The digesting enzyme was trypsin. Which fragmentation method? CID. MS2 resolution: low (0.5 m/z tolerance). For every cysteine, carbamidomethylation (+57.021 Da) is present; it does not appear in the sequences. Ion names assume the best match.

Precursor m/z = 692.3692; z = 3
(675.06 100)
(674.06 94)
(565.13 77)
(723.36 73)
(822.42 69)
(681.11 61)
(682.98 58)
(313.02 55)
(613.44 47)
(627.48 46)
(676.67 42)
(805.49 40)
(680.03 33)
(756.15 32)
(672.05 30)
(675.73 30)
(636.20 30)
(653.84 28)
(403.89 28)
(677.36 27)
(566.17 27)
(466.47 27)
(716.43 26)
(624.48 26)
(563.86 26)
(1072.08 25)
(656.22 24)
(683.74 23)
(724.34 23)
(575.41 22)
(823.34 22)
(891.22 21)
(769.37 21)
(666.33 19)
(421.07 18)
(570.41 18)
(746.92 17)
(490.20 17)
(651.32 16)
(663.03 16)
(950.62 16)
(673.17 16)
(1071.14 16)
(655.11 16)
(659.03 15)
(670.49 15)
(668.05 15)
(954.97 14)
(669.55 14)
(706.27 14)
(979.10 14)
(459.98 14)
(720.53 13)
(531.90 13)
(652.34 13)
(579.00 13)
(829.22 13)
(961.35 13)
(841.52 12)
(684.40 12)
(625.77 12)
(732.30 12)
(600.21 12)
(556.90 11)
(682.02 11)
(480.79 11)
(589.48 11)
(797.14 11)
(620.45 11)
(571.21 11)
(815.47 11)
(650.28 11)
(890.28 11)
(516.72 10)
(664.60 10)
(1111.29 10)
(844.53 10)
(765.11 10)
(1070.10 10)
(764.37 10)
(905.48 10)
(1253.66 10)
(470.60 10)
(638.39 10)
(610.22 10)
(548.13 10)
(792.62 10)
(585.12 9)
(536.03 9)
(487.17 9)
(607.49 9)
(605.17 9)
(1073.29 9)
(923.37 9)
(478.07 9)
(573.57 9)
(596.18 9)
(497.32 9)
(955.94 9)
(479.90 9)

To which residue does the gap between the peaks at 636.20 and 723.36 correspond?
The residue mass of serine (S) is 87.03, which matches the gap of 87.16.

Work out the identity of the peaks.
565.13 [y4]; 636.20 [y5]; 723.36 [y6]; 822.42 [y7]; 516.72 [y9²⁺]; 653.84 [y11²⁺]; 670.49 [b6]; 769.37 [b7]; 1253.66 [b11]; 627.48 [b11²⁺]; 676.67 [b12²⁺]; 720.53 [b13²⁺]; 756.15 [b14²⁺]; 805.49 [b15²⁺]; 566.17 [y4+i]; 724.34 [y6+i]; 823.34 [y7+i]

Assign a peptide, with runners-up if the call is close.
LKEVEAVCNPIVSAVYQR
ID confidence: very strong, 99%
Other candidates: none

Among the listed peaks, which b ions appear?
b6, b7, b11, b12, b13, b14 and b15.

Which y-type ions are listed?
y4, y5, y6, y7, y9 and y11.